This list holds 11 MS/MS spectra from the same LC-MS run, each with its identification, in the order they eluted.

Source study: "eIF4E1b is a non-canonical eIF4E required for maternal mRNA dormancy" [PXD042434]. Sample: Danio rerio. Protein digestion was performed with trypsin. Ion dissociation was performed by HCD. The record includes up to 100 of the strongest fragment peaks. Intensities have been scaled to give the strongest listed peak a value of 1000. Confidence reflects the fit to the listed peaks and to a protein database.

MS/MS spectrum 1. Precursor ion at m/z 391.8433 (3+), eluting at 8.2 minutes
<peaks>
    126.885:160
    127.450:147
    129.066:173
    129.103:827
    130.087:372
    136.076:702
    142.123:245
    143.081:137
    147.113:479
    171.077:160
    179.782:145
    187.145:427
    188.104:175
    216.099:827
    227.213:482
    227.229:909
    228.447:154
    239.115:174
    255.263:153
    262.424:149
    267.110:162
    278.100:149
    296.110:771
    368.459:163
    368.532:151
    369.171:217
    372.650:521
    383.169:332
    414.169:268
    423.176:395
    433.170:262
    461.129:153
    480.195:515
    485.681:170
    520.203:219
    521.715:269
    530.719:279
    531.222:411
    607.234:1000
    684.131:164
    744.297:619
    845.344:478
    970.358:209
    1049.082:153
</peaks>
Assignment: LTNTHSSHC[+45.9877]K
Estimated probability: 90%
Fragment assignments: 147.113: y1, 296.110: y2, 433.170: y3, 520.203: y4, 607.234: y5, 744.297: y6, 372.650: y6²⁺, 845.344: y7, 423.176: y7²⁺, 480.195: y8²⁺, 530.719: y9²⁺, 129.103: y1-H2O, 130.087: y1-NH3, 278.100: y2-H2O, 414.169: y7-H2O²⁺, 521.715: y9-H2O²⁺, 187.145: a2, 188.104: internal TN-CO, 216.099: internal TN, 239.115: internal TH, 461.129: internal SSHC[+45.9877]

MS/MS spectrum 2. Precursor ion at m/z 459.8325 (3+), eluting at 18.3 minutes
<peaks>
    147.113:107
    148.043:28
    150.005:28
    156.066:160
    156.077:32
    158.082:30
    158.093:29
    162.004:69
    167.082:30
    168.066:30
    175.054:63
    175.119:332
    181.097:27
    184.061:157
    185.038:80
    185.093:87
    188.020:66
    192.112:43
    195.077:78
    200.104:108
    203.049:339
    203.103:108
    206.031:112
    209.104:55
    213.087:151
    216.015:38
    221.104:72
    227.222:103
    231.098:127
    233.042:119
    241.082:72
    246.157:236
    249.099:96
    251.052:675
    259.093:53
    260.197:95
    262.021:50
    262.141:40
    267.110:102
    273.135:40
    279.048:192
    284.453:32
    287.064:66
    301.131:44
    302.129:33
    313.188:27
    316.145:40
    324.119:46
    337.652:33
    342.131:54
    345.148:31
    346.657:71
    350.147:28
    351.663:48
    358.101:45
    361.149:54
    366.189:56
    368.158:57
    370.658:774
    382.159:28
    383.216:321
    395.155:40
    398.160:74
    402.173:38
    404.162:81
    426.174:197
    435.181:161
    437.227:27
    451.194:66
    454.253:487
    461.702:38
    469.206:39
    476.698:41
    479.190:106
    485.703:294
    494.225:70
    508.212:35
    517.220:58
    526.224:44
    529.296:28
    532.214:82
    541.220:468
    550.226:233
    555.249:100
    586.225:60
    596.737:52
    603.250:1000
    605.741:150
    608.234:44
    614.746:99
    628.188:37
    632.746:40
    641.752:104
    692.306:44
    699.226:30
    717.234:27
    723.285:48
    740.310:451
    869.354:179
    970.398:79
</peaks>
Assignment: C[+45.9877]EETEHC[+45.9877]AHAR
Estimated probability: 90%
Fragment assignments: 175.119: y1, 246.157: y2, 383.216: y3, 192.112: y3²⁺, 454.253: y4, 603.250: y5, 302.129: y5²⁺, 740.310: y6, 370.658: y6²⁺, 869.354: y7, 435.181: y7²⁺, 970.398: y8, 485.703: y8²⁺, 550.226: y9²⁺, 614.746: y10²⁺, 279.048: b2, 158.093: y1-NH3, 366.189: y3-NH3, 437.227: y4-NH3, 586.225: y5-NH3, 723.285: y6-NH3, 426.174: y7-H2O²⁺, 476.698: y8-H2O²⁺, 541.220: y9-H2O²⁺, 605.741: y10-H2O²⁺, 251.052: a2, 203.103: internal ET-CO, 209.104: internal AH, 213.087: internal ET-H2O, 231.098: internal ET, 241.082: internal EE-H2O, 249.099: internal EH-H2O, 259.093: internal EE, 267.110: internal EH, 287.064: internal HC[+45.9877], 350.147: internal TEH-H2O, 358.101: internal HC[+45.9877]A, 368.158: internal TEH

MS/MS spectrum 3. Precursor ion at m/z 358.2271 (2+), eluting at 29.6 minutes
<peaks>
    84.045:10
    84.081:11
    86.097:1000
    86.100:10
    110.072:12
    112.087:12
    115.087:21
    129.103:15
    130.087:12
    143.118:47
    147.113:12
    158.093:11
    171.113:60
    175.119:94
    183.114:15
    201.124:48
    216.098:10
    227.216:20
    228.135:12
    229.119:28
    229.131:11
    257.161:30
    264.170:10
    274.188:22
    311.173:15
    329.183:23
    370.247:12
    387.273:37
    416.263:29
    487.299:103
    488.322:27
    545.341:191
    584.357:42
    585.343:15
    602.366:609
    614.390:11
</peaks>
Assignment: LGGTLVR
Estimated probability: 99%
Fragment assignments: 175.119: y1, 274.188: y2, 387.273: y3, 488.322: y4, 545.341: y5, 602.366: y6, 171.113: b2, 228.135: b3, 329.183: b4, 158.093: y1-NH3, 257.161: y2-NH3, 370.247: y3-NH3, 264.170: y5-H2O²⁺, 584.357: y6-H2O, 585.343: y6-NH3, 311.173: b4-H2O, 143.118: a2, 216.098: internal GGT, 86.097: imm(L/I), 112.087: imm(R-NH3)

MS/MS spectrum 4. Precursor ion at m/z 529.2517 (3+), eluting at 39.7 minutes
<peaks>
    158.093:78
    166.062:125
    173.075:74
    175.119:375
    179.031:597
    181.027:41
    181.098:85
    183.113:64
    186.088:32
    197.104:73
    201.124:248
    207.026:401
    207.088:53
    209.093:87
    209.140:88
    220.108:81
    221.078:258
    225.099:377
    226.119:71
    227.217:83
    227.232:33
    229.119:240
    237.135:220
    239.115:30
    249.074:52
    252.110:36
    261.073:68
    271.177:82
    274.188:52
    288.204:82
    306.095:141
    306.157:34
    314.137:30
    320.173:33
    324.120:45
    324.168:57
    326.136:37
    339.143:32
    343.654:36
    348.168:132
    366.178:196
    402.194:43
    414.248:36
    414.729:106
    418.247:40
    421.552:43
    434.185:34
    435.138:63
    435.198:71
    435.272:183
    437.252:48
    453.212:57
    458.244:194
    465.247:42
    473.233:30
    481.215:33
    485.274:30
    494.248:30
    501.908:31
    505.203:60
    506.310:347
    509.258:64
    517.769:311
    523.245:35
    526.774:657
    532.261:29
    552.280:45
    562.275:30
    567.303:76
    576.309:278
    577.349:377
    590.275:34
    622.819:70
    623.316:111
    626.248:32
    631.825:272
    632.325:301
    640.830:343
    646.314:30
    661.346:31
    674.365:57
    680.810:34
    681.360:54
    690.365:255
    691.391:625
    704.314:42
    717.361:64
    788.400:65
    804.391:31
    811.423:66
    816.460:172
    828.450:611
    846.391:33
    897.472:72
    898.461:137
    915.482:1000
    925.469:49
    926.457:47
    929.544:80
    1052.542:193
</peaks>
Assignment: GC[+45.9877]VEVHSHNAAFIR
Estimated probability: 90%
Fragment assignments: 175.119: y1, 288.204: y2, 435.272: y3, 506.310: y4, 577.349: y5, 691.391: y6, 828.450: y7, 414.729: y7²⁺, 915.482: y8, 458.244: y8²⁺, 1052.542: y9, 526.774: y9²⁺, 576.309: y10²⁺, 640.830: y11²⁺, 690.365: y12²⁺, 207.026: b2, 306.095: b3, 435.138: b4, 505.203: b9²⁺, 158.093: y1-NH3, 271.177: y2-NH3, 418.247: y3-NH3, 674.365: y6-NH3, 811.423: y7-NH3, 897.472: y8-H2O, 898.461: y8-NH3, 517.769: y9-H2O²⁺, 567.303: y10-H2O²⁺, 631.825: y11-H2O²⁺, 681.360: y12-H2O²⁺, 179.031: a2, 523.245: precursor-H2O³⁺, 186.088: internal NA, 197.104: internal HS-CO, 201.124: internal VE-CO, 207.088: internal HS-H2O, 209.140: internal VH-CO, 221.078: internal C[+45.9877]V-CO, 225.099: internal HS, 229.119: internal VE, 237.135: internal VH, 249.074: internal C[+45.9877]V, 252.110: internal HN, 306.157: internal VHS-H2O, 324.168: internal VHS, 339.143: internal SHN, 348.168: internal EVH-H2O, 366.178: internal EVH, 453.212: internal EVHS, 465.247: internal VEVH, 632.325: y11-H2O²⁺ 13C

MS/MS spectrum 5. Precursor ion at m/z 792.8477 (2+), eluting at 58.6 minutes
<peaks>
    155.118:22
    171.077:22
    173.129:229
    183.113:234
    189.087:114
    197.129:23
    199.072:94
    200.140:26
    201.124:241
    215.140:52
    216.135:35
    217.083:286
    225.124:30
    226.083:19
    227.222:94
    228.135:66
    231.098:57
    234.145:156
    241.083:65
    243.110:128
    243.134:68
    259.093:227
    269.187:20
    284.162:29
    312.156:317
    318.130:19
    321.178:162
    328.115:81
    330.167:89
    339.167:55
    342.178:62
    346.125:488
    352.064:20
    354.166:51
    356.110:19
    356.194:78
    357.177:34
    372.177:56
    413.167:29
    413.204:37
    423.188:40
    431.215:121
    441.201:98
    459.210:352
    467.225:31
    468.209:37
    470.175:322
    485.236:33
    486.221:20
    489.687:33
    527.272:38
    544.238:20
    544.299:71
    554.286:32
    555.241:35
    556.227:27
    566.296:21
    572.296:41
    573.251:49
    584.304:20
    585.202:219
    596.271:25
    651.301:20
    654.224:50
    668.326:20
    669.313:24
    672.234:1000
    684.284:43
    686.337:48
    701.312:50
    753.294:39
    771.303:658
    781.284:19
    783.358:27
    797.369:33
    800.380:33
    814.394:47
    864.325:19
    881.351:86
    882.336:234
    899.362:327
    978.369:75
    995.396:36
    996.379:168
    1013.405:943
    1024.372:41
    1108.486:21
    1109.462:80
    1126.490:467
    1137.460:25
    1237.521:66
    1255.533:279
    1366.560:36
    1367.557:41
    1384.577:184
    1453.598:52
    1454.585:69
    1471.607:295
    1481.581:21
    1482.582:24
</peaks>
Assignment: ISEELNQVSDC[+45.9877]SSK
Estimated probability: 90%
Fragment assignments: 234.145: y2, 321.178: y3, 470.175: y4, 585.202: y5, 672.234: y6, 771.303: y7, 899.362: y8, 1013.405: y9, 1126.490: y10, 1255.533: y11, 1384.577: y12, 1471.607: y13, 201.124: b2, 330.167: b3, 459.210: b4, 572.296: b5, 686.337: b6, 814.394: b7, 216.135: y2-H2O, 654.224: y6-H2O, 753.294: y7-H2O, 881.351: y8-H2O, 882.336: y8-NH3, 995.396: y9-H2O, 996.379: y9-NH3, 1108.486: y10-H2O, 1109.462: y10-NH3, 555.241: y10-NH3²⁺, 1237.521: y11-H2O, 1366.560: y12-H2O, 1367.557: y12-NH3, 684.284: y12-NH3²⁺, 1453.598: y13-H2O, 1454.585: y13-NH3, 183.113: b2-H2O, 312.156: b3-H2O, 441.201: b4-H2O, 554.286: b5-H2O, 668.326: b6-H2O, 669.313: b6-NH3, 797.369: b7-NH3, 173.129: a2, 431.215: a4, 544.299: a5, 189.087: internal SE-CO, 199.072: internal SE-H2O, 200.140: internal LN-CO, 215.140: internal EL-CO, 217.083: internal SE, 225.124: internal EL-H2O, 228.135: internal LN, 231.098: internal EE-CO, 241.083: internal EE-H2O, 243.110: internal NQ, 243.134: internal EL, 259.093: internal EE, 328.115: internal SEE-H2O, 339.167: internal ELN-H2O, 342.178: internal NQV, 346.125: internal SEE, 352.064: internal SDC[+45.9877], 354.166: internal EEL-H2O, 356.194: internal LNQ, 357.177: internal ELN, 372.177: internal EEL, 485.236: internal ELNQ, 486.221: internal EELN

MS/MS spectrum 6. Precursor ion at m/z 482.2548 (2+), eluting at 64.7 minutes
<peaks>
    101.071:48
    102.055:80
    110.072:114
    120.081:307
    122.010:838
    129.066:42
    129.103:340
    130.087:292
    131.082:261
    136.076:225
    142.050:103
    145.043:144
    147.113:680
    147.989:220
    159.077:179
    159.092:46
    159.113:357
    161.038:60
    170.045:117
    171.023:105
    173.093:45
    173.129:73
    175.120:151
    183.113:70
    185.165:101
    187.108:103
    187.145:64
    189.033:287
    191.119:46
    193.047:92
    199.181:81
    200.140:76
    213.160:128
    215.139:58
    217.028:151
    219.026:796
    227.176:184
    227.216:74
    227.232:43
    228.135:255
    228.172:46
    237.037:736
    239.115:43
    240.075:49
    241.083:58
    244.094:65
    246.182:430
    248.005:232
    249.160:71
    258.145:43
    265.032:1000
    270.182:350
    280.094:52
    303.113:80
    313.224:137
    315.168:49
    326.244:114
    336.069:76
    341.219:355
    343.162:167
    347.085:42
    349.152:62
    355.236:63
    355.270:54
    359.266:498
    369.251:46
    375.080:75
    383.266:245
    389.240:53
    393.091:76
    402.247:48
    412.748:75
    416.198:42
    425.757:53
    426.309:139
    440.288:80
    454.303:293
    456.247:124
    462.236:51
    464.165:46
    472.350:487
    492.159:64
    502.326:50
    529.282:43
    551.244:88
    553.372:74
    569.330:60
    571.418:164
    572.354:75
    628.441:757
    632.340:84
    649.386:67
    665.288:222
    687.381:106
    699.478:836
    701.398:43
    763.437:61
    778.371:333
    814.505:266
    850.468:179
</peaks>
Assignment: C[+45.9877]DAGVILVK
Estimated probability: 90%
Fragment assignments: 147.113: y1, 246.182: y2, 359.266: y3, 472.350: y4, 571.418: y5, 628.441: y6, 699.478: y7, 814.505: y8, 265.032: b2, 336.069: b3, 393.091: b4, 492.159: b5, 129.103: y1-H2O, 130.087: y1-NH3, 228.172: y2-H2O, 375.080: b4-H2O, 122.010: a1, 237.037: a2, 464.165: a5, 101.071: internal AG-CO, 129.066: internal AG, 185.165: internal VI-CO, 199.181: internal IL-CO, 213.160: internal VI, 227.176: internal IL, 228.135: internal AGV, 244.094: internal DAG, 270.182: internal GVI, 326.244: internal VIL, 341.219: internal AGVI, 343.162: internal DAGV, 383.266: internal GVIL

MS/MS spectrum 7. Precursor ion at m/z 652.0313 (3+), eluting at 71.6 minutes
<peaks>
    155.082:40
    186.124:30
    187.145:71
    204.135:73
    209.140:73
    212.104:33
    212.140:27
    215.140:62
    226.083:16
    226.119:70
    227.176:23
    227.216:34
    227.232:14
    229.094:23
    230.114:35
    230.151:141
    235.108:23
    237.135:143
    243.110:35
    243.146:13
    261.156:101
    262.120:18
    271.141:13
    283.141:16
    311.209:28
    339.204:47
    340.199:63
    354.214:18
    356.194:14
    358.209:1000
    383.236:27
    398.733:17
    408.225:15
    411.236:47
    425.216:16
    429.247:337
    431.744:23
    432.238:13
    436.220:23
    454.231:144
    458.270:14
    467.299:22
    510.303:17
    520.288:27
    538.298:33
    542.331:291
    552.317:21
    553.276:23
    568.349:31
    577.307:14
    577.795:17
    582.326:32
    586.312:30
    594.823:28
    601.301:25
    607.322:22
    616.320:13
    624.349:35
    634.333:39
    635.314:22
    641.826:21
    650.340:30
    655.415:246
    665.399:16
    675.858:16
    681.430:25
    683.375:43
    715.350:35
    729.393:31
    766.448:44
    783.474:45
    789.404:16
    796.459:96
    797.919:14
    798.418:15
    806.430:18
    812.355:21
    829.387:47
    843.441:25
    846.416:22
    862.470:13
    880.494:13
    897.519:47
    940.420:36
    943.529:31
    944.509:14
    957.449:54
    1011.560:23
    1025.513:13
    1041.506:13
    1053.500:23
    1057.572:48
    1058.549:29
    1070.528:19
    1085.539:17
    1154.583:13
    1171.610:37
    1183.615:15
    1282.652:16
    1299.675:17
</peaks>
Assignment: ITKPGALDFNNQLLAPGGK
Estimated probability: 99%
Fragment assignments: 204.135: y2, 261.156: y3, 358.209: y4, 429.247: y5, 542.331: y6, 655.415: y7, 783.474: y8, 897.519: y9, 1011.560: y10, 729.393: y14²⁺, 806.430: y16²⁺, 215.140: b2, 568.349: b6, 681.430: b7, 796.459: b8, 398.733: b8²⁺, 943.529: b9, 1057.572: b10, 1171.610: b11, 586.312: b11²⁺, 1299.675: b12, 650.340: b12²⁺, 186.124: y2-H2O, 243.146: y3-H2O, 340.199: y4-H2O, 766.448: y8-NH3, 880.494: y9-NH3, 797.919: y16-NH3²⁺, 520.288: b10-H2O²⁺, 1154.583: b11-NH3, 577.307: b11-H2O²⁺, 577.795: b11-NH3²⁺, 1282.652: b12-NH3, 641.826: b12-NH3²⁺, 187.145: a2, 155.082: internal PG, 212.104: internal PGG, 212.140: internal TK-H2O, 226.119: internal PGA, 227.176: internal LL, 229.094: internal NN, 230.151: internal TK, 243.110: internal NQ, 262.120: internal FN, 283.141: internal APGG, 339.204: internal PGAL, 354.214: internal KPGA, 356.194: internal NQL, 454.231: internal PGALD, 601.301: internal PGALDF, 798.418: y16-NH3²⁺ 13C

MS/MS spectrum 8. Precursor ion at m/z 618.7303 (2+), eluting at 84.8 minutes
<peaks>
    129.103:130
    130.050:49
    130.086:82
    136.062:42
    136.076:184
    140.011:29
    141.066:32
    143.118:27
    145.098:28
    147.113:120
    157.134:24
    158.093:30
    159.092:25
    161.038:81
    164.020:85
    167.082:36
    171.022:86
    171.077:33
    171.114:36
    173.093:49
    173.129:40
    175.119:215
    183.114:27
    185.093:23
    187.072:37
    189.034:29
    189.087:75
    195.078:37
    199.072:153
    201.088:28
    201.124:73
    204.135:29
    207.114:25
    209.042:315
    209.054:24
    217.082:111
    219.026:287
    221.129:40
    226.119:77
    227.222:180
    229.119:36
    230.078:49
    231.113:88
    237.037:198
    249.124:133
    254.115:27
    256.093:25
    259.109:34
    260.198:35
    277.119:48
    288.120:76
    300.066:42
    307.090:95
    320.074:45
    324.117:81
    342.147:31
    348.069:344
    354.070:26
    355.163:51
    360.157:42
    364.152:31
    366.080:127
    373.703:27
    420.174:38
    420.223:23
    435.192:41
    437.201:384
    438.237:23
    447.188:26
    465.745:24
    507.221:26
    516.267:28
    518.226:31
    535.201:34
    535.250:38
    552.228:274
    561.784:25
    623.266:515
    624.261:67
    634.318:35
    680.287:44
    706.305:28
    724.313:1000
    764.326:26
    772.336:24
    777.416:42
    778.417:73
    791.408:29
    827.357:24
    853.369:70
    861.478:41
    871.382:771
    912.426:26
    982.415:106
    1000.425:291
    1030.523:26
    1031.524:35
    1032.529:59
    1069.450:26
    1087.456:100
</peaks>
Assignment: C[+45.9877]SEFTADIC[+45.9877]R
Estimated probability: 90%
Fragment assignments: 175.119: y1, 324.117: y2, 437.201: y3, 552.228: y4, 623.266: y5, 724.313: y6, 871.382: y7, 1000.425: y8, 1087.456: y9, 237.037: b2, 366.080: b3, 158.093: y1-NH3, 307.090: y2-NH3, 420.174: y3-NH3, 535.201: y4-NH3, 706.305: y6-H2O, 853.369: y7-H2O, 982.415: y8-H2O, 1069.450: y9-H2O, 219.026: b2-H2O, 348.069: b3-H2O, 209.042: a2, 145.098: internal TA-CO, 173.093: internal TA, 187.072: internal AD, 189.087: internal SE-CO, 199.072: internal SE-H2O, 201.124: internal DI-CO, 217.082: internal SE, 221.129: internal FT-CO, 229.119: internal DI, 231.113: internal FT-H2O, 249.124: internal FT, 259.109: internal EF-H2O, 277.119: internal EF, 288.120: internal TAD, 364.152: internal SEF

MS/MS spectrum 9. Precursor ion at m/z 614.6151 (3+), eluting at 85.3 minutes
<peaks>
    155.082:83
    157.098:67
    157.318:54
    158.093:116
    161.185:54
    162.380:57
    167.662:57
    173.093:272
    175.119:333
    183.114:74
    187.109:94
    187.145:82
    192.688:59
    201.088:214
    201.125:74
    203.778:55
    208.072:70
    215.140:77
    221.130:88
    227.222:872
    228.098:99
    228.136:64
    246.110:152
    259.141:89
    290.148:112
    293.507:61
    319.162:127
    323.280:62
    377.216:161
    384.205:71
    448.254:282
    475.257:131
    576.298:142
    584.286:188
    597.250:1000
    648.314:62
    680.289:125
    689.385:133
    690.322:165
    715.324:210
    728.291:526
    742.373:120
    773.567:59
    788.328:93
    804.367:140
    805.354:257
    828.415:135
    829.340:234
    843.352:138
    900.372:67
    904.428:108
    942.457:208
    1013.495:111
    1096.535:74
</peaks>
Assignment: AEFVHMLNATMC[+45.9877]ATTR
Estimated probability: 90%
Fragment assignments: 175.119: y1, 377.216: y3, 448.254: y4, 597.250: y5, 728.291: y6, 829.340: y7, 900.372: y8, 201.088: b2, 584.286: b5, 715.324: b6, 828.415: b7, 942.457: b8, 1013.495: b9, 158.093: y1-NH3, 259.141: y2-NH3, 1096.535: b10-H2O, 173.093: a2, 228.136: internal LN, 384.205: internal FVH

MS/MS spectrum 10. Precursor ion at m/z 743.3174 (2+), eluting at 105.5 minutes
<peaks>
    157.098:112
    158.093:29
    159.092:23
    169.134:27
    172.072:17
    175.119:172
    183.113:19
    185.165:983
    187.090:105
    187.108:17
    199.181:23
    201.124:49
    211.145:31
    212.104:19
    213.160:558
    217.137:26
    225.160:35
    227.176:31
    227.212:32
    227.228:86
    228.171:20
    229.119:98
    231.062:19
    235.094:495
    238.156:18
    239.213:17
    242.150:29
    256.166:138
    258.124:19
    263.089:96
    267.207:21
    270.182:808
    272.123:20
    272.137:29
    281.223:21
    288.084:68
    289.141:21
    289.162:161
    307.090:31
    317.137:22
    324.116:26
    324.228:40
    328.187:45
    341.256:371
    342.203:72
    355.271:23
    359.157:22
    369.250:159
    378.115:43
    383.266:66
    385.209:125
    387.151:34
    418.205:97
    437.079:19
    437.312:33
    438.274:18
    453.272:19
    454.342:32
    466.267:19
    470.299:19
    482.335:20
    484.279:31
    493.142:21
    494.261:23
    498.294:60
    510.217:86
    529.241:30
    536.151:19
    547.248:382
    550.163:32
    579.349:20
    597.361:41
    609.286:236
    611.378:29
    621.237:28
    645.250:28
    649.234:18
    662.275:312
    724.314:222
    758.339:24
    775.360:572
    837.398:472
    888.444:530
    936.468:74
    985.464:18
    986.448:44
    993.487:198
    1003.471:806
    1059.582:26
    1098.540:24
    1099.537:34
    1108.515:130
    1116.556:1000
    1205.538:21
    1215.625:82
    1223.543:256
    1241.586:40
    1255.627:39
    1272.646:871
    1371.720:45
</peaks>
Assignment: C[+45.9877]LDDGVLDVSVC[+45.9877]R
Estimated probability: 90%
Fragment assignments: 175.119: y1, 324.116: y2, 510.217: y4, 609.286: y5, 724.314: y6, 837.398: y7, 936.468: y8, 993.487: y9, 1108.515: y10, 1223.543: y11, 263.089: b2, 378.115: b3, 493.142: b4, 550.163: b5, 649.234: b6, 158.093: y1-NH3, 307.090: y2-NH3, 1205.538: y11-H2O, 235.094: a2, 621.237: a6, 270.182: internal GVL, 272.123: internal DGV, 288.084: internal DDG, 328.187: internal VLD, 385.209: internal DGVL, 387.151: internal DDGV

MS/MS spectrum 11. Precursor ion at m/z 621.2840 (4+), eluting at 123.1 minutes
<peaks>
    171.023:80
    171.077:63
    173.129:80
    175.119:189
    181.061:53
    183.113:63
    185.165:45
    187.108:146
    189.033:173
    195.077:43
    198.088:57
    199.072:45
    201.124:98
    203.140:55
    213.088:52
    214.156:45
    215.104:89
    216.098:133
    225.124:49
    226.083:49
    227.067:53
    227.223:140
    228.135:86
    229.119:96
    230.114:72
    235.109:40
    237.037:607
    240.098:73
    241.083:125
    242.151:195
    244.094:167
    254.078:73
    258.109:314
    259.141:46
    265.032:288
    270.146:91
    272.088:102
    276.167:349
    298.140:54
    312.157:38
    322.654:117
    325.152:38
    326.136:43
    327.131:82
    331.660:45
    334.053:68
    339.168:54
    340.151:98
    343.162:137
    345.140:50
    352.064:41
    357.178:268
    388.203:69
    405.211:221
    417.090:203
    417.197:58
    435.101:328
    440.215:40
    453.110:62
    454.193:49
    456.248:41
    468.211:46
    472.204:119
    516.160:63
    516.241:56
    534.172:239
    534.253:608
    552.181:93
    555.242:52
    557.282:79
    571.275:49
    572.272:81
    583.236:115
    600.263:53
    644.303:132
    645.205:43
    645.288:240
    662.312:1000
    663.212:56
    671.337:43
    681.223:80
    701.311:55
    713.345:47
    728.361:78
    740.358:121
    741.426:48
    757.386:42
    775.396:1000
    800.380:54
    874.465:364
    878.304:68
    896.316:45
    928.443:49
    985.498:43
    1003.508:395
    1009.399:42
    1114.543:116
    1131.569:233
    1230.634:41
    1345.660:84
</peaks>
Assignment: DC[+45.9877]STVESQLQDVQEVLQEETR
Estimated probability: 90%
Fragment assignments: 175.119: y1, 276.167: y2, 405.211: y3, 534.253: y4, 662.312: y5, 331.660: y5²⁺, 775.396: y6, 388.203: y6²⁺, 874.465: y7, 1003.508: y8, 1131.569: y9, 1230.634: y10, 1345.660: y11, 265.032: b2, 352.064: b3, 453.110: b4, 552.181: b5, 681.223: b6, 896.316: b8, 1009.399: b9, 259.141: y2-NH3, 516.241: y4-H2O, 644.303: y5-H2O, 645.288: y5-NH3, 322.654: y5-H2O²⁺, 757.386: y6-H2O, 985.498: y8-H2O, 1114.543: y9-NH3, 557.282: y9-H2O²⁺, 728.361: y12-H2O²⁺, 334.053: b3-H2O, 435.101: b4-H2O, 534.172: b5-H2O, 663.212: b6-H2O, 878.304: b8-H2O, 237.037: a2, 173.129: internal TV-CO, 183.113: internal TV-H2O, 187.108: internal DV-CO, 198.088: internal SQ-H2O, 201.124: internal TV, 214.156: internal QL-CO, 215.104: internal DV, 216.098: internal SQ, 228.135: internal VQ, 229.119: internal VE, 230.114: internal QE-CO, 240.098: internal QE-H2O, 242.151: internal QL, 244.094: internal QD, 258.109: internal QE, 327.131: internal ESQ-H2O, 343.162: internal QDV, 345.140: internal ESQ, 357.178: internal LQD, 417.197: internal STVE, 456.248: internal LQDV, 472.204: internal DVQE